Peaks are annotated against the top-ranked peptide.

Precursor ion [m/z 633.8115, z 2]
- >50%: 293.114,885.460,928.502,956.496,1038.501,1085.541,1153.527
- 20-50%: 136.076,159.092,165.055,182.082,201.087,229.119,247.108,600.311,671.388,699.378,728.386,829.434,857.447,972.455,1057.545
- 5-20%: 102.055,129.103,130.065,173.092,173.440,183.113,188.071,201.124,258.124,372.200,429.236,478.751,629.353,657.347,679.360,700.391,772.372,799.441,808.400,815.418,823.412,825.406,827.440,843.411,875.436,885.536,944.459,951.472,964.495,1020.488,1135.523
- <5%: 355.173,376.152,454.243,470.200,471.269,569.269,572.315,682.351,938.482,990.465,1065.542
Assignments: 102.055 [E immonium], 136.076 [Y immonium], 159.092 [W immonium], 173.092 [int AE-CO], 182.082 [y1], 201.087 [int AE], 201.124 [a2], 229.119 [b2], 258.124 [int WA], 293.114 [y2-H2O], 372.200 [int SQR], 471.269 [int SQRV], 478.751 [b8++], 572.315 [a5], 600.311 [b5], 671.388 [a6], 682.351 [b6-NH3], 699.378 [b6], 823.412 [y6], 885.460 [b7], 928.502 [a8], 938.482 [b8-H2O], 951.472 [y7], 956.496 [b8], 1020.488 [y8-H2O], 1038.501 [y8], 1057.545 [a9], 1085.541 [b9], 1135.523 [y9-H2O], 1153.527 [y9]
Best candidate: IDSQRVWAEY (high)
Formula: C57H83N15O18; Error: +3.5 ppm; Share of listed intensity explained: 68%; Bond coverage: 9 of 9; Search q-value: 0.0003; Organism: Homo sapiens; Residues whose order the peaks leave open: none

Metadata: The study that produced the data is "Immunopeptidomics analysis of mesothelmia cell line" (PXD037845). Sample: Homo sapiens. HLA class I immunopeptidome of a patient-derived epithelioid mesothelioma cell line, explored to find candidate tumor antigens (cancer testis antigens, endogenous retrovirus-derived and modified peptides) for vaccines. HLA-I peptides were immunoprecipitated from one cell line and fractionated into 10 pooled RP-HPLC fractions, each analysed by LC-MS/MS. Keep in mind that nobody digested this sample with a protease before measuring it. Measured on Orbitrap Fusion.